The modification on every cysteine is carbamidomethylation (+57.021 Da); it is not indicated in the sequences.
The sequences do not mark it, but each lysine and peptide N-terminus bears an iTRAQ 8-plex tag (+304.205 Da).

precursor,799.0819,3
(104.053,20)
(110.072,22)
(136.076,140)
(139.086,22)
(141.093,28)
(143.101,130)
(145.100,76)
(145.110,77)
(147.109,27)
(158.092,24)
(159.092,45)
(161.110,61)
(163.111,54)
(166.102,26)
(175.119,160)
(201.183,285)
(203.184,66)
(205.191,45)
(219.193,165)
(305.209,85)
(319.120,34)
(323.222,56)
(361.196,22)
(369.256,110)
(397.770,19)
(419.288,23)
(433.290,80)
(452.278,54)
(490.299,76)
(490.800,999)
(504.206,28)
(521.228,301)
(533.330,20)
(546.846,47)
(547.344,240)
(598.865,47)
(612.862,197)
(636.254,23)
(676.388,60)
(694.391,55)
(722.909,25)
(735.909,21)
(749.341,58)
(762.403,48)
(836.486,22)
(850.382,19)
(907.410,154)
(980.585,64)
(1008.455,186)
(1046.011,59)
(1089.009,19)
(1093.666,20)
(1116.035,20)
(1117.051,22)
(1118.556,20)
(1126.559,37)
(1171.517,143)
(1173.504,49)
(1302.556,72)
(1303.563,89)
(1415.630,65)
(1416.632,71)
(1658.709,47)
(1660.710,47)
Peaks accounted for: none
Peptide matches: no peptide assigned

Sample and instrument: Proteolysis was carried out with trypsin. The instrument was Q Exactive.